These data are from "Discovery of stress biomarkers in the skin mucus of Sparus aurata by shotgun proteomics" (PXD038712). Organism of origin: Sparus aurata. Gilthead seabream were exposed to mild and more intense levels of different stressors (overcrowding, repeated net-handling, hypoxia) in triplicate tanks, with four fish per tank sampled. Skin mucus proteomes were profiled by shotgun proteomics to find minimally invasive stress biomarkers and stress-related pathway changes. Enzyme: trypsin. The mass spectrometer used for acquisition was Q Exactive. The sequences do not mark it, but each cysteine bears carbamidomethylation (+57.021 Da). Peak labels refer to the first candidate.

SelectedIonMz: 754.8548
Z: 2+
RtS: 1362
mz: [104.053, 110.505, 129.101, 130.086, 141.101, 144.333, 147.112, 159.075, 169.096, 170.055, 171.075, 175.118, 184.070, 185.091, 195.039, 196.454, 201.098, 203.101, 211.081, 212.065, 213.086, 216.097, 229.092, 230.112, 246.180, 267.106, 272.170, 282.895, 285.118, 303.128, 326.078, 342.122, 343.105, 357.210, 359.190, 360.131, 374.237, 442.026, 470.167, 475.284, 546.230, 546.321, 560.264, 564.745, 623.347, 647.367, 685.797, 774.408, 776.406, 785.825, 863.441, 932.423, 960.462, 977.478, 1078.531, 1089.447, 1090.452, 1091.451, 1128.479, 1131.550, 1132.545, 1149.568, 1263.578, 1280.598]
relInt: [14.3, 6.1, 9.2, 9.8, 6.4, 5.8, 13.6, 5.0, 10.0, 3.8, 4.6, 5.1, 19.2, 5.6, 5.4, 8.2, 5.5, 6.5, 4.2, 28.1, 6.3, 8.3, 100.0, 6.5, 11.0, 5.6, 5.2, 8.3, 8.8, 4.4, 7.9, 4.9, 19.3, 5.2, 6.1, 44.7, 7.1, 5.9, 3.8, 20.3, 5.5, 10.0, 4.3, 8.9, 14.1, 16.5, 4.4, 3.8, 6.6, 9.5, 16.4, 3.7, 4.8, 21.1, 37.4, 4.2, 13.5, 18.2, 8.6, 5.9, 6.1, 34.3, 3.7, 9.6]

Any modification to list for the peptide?
Negative.

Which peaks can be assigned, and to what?
147.112 -> y1 +K, 246.180 -> y2 +V, 374.237 -> y3 +Q, 475.284 -> y4 +T, 546.321 -> y5 +A, 647.367 -> y6 +T, 776.406 -> y7 +E, 863.441 -> y8 +S, 977.478 -> y9 +N, 1078.531 -> y10 +T, 1149.568 -> y11 +A, 1280.598 -> y12 +M, 229.092 -> b2 +NN, 360.131 -> b3 +M, 129.101 -> y1-H2O, 130.086 -> y1-NH3, 357.210 -> y3-NH3, 960.462 -> y9-NH3, 1131.550 -> y11-H2O, 1132.545 -> y11-NH3, 1263.578 -> y12-NH3, 211.081 -> b2-H2O, 212.065 -> b2-NH3, 342.122 -> b3-H2O, 343.105 -> b3-NH3, 201.098 -> a2, 216.097 -> internal TN, 230.112 -> internal TQ, 285.118 -> internal TNS-H2O, 303.128 -> internal TNS, 104.053 -> M immonium

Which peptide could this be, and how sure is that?
NNMATNSETATQVK [99%]

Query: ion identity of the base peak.
The identity of the m/z 229.092 peak is b2: the first 2 residues (NN), charge 1+.

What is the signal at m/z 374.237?
The signal at m/z 374.237 corresponds to y3, namely the last 3 residues (QVK), charge 1+.

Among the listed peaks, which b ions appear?
b2 and b3.

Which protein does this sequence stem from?
Sterile alpha motif domain-containing protein 9-like (LOC115590502, A0A671XD47), residues 878 to 891.